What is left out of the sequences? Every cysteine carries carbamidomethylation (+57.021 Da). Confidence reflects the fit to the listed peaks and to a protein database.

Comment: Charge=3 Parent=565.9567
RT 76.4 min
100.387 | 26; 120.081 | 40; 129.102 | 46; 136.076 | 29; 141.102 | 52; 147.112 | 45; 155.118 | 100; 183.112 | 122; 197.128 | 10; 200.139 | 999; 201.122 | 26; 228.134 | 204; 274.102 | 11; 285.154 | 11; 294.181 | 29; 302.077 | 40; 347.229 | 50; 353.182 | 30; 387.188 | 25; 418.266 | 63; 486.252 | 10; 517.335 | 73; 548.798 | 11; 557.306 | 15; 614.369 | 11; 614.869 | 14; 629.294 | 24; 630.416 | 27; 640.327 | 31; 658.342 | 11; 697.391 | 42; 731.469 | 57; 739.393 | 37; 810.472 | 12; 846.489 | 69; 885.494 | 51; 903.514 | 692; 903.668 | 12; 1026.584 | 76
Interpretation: VGLKPSDIEQYGDFK - probable
Modified residues: none
Calculated mass: 1694.8516 Da
Precursor error: -1.9 ppm
Share of listed intensity explained: 8%
Bond coverage: 5 of 14
Protein match: Formate--tetrahydrofolate ligase (fhs, A0A3S6QUU8)
Species: Liquorilactobacillus hordei
Order not fixed by the main ion series: V1-D7, E9-Q10, Y11-D13
Fragment assignments: [(120.081, "imm. F"), (129.102, "a2"), (136.076, "imm. Y"), (147.112, "y1"), (294.181, "y2"), (629.294, "y5"), (697.391, "b7"), (810.472, "b8")]

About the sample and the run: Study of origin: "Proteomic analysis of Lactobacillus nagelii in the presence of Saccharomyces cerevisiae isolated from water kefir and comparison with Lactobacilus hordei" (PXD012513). Sample conditions: organism: Liquorilactobacillus hordei; strain: TMW 1.1822; material: whole culture cells; treatment: none (single culture); time: 10 hour; medium: water kefir medium. The digest was prepared with trypsin. Fragmentation by HCD; spectra measured on Q Exactive HF.